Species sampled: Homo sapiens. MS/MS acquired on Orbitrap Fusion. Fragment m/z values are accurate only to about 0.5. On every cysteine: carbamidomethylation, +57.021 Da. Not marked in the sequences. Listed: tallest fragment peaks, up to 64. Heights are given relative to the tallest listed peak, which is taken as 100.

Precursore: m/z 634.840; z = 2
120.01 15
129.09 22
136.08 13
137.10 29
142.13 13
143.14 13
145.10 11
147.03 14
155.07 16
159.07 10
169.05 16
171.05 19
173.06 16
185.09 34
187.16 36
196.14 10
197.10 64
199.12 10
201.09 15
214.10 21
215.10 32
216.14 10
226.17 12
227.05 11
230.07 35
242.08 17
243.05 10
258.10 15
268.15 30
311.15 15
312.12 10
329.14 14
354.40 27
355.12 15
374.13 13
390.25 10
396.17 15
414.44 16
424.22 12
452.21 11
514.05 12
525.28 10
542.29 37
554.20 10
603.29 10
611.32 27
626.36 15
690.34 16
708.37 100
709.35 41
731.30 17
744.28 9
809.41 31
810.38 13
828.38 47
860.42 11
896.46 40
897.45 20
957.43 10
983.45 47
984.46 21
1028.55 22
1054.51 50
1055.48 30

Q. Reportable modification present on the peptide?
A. Yes. Mods: a heavy SILAC label on R12.

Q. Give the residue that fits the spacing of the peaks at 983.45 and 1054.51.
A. Peak-to-peak difference 71.06; matches alanine (A), residue mass 71.04.

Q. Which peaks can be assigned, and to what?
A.
185.09 → y1+ +R[Label:13C(6)15N(4)]
611.32 → y5+
708.37 → y6+ +P
809.41 → y7+ +T
896.46 → y8+ +S
983.45 → y9+ +S
1054.51 → y10+ +A
215.10 → b2+ +LT
690.34 → y6-H2O+
197.10 → b2-H2O+
268.15 → b3-H2O+
187.16 → a2+
258.10 → a3+
396.17 → y3-NH3+ or y7-H2O++
709.35 → y6+ 13C
810.38 → y7+ 13C
897.45 → y8+ 13C
984.46 → y9+ 13C
1055.48 → y10+ 13C

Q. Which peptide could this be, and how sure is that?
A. LTASSTPPTLDR[Label:13C(6)15N(4)]
Assignment confidence: confident, 99%
Close rivals: none in contention

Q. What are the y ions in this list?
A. y1, y5, y6, y7, y8, y9 and y10.

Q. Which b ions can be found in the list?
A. b2.

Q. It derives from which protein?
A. Exportin-4 (XPO4, Q9C0E2), residues 1116 to 1127.

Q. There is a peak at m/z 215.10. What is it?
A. The m/z 215.10 peak is b2+, meaning the first 2 residues (LT), charge 1+.